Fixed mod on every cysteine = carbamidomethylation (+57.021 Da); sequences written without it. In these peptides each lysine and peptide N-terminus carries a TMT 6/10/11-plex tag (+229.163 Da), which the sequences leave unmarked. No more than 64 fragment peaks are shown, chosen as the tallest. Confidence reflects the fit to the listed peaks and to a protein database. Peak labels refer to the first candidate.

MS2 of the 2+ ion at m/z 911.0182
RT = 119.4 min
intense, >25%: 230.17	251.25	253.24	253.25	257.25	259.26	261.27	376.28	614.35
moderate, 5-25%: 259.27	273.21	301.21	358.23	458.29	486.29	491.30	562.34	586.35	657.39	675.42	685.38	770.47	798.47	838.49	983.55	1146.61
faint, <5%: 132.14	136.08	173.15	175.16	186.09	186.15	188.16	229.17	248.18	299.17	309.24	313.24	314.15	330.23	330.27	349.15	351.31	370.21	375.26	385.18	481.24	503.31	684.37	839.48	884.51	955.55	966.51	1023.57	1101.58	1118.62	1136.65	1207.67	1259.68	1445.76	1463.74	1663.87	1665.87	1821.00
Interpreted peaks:
376.28,y1
491.30,y2
562.34,y3
675.42,y4
838.49,y5
1023.57,y7
1136.65,y8
301.21,b1
358.23,b2
486.29,b3
614.35,b4
685.38,b5
798.47,b6
983.55,b8
1146.61,b9
1445.76,b12
273.21,a1
330.23,a2
458.29,a3
586.35,a4
657.39,a5
770.47,a6
955.55,a8
1118.62,a9
299.17,int ALN
314.15,int GQQ
349.15,int NAY
370.21,int ALNA
385.18,int GQQA
136.08,immonium Y
230.17,tag ion
Top hit: AGQQALNAYLADK
Est. probability: 0.99
Competing matches: none found
Modified residues: only the fixed ones
Theoretical neutral mass: 1820.0198 Da
Share of listed intensity explained: 46%
Source protein: Elongation factor 1-beta (MGAL_10B089654, A0A8B6H785)
Residues: 37-49
Species: Mytilus galloprovincialis
Measured neutral mass: 1820.022 Da
Order not fixed by the main ion series: N7-A8

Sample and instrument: The analysed material came from Mytilus galloprovincialis. Conditions of this sample: material: oocytes; multiplexed conditions: seawater control, DMSO 1.5 M, ethylene glycol 1.5 M, each cryoprotectant with flash freezing or monitored slow freezing; fraction: 5. The digesting enzyme was trypsin. The mass spectrometer used for acquisition was LTQ Orbitrap Elite.